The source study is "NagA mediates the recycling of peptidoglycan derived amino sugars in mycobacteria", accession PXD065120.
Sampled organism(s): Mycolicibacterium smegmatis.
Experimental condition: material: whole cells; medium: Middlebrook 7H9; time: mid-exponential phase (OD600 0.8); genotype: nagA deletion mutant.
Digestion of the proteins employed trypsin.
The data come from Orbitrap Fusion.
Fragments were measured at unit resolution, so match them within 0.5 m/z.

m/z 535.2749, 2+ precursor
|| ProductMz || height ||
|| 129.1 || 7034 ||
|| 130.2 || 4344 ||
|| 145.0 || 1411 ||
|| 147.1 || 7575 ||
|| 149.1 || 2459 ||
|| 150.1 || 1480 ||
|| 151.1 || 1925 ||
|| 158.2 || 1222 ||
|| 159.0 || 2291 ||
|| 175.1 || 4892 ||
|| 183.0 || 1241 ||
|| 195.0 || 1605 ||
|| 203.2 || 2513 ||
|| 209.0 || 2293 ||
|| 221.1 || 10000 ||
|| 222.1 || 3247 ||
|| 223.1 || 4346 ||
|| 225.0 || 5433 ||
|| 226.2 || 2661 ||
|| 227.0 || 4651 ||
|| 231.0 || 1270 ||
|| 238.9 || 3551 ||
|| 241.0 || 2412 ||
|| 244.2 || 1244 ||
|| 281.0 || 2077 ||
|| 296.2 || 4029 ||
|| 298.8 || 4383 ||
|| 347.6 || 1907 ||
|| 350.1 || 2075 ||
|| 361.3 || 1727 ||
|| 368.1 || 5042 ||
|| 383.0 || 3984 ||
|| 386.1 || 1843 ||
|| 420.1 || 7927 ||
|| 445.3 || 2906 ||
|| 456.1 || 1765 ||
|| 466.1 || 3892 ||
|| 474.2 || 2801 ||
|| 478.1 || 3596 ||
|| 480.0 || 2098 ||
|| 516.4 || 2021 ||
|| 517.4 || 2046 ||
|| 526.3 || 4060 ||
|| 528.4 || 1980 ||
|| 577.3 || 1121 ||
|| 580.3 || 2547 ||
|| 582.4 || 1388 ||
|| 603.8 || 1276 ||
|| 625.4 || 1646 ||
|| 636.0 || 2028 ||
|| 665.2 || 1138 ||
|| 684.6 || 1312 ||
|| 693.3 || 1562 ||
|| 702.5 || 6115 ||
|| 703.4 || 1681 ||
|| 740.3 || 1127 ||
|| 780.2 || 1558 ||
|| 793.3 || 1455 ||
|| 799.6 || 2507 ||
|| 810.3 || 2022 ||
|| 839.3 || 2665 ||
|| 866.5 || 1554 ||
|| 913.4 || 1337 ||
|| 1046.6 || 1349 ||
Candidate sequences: {"TEHWANALK": "very high"}
Mods: none; Calculated mass: 1068.5352 Da; Mass error: +0.0 ppm; Matched intensity: 36%; Bond coverage: 6 of 8; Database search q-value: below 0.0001; From protein: Ferredoxin reductase (MSMEI_3512, I7FET0); Position in protein: 295-303; Taxon: Mycolicibacterium smegmatis; Precursor neutral mass: 1068.535 Da; Stretches of unproven order: T1-E2, N6-A7
Peak assignments:
mz,ion
420.1,y_7(2+)
147.1,y_1
129.1,y_1-H2O
702.5,y_6
368.1,b_3
223.1,y_4(2+)
526.3,precursor-H2O(2+)
445.3,y_4
839.3,y_7
203.2,a_2
159.0,immonium W
350.1,b_3-H2O
810.3,b_7
516.4,y_5
703.4,y_6 M+1
625.4,b_5
793.3,b_7-NH3
231.0,b_2